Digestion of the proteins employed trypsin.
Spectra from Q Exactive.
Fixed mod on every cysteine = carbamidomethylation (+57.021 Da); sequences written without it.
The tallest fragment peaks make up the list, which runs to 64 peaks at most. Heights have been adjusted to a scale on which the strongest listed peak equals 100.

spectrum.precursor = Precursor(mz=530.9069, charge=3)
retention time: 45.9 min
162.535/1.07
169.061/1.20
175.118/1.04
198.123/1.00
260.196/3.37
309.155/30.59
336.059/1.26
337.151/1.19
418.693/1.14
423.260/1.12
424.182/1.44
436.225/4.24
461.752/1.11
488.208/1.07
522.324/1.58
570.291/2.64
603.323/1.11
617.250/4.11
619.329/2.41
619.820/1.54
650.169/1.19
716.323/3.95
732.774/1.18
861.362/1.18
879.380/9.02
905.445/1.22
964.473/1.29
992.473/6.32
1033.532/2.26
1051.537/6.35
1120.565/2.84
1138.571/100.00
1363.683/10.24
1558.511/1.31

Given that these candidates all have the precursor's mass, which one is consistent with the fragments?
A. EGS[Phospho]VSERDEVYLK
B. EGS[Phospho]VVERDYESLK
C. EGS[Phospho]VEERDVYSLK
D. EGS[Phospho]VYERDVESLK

A, peptide EGS[Phospho]VSERDEVYLK. Ion matches (b and y): 7 for A, 3 for B, 3 for C and 3 for D.

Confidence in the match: 99%
Interpreted peaks: 260.196 (y2); 423.260 (y3); 522.324 (y4); 461.752 (y7++); 1051.537 (y8); 1138.571 (y9); 619.329 (y10++); 1033.532 (y8-H2O); 1120.565 (y9-H2O); 1363.683 (y12-H3PO4); 169.061 (b2-H2O); 336.059 (b3-H2O); 488.208 (int SERD)